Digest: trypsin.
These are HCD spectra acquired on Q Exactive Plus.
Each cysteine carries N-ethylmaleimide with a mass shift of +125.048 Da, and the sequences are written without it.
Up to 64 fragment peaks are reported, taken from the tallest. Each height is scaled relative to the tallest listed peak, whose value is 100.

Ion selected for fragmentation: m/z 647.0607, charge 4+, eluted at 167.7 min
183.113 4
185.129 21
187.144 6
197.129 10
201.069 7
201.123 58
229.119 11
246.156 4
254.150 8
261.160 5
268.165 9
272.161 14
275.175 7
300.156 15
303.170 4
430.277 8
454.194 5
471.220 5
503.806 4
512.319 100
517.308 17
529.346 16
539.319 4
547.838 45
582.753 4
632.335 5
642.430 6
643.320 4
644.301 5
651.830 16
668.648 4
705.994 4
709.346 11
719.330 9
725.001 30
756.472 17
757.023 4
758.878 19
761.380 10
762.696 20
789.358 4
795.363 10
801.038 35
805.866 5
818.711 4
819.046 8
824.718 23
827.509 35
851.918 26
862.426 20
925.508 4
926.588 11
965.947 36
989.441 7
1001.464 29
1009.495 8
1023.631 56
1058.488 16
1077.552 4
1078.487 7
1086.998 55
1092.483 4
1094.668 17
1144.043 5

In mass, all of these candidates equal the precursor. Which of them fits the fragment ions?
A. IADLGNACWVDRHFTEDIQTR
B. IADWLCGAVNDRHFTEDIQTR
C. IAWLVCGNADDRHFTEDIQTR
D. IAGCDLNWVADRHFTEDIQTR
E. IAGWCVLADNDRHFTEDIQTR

A. Looking at matched b and y ions, we get 21 for A, 12 for B, 10 for C, 10 for D and 10 for E.

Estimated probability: 0.99
What each peak is:
517.31  y4
632.34  y5
761.38  y6
862.43  y7
1009.50  y8
651.83  y10²⁺
709.35  y11²⁺
758.88  y12²⁺
851.92  y13²⁺
965.95  y14²⁺
644.30  y14³⁺
1001.46  y15²⁺
1058.49  y16²⁺
705.99  y16³⁺
1087.00  y17²⁺
725.00  y17³⁺
762.70  y18³⁺
801.04  y19³⁺
824.72  y20³⁺
185.13  b2
300.16  b3
643.32  y10-NH3²⁺
1078.49  y17-NH3²⁺
272.16  a3
229.12  int. DL
Probably mixed in: SIAPVANIVAIAR (2+), giving b2 201.12, y2 246.16, y4 430.28, y5 529.35, b6 539.32, y6 642.43, y7 756.47, y8 827.51, y10 1023.63, y11 1094.67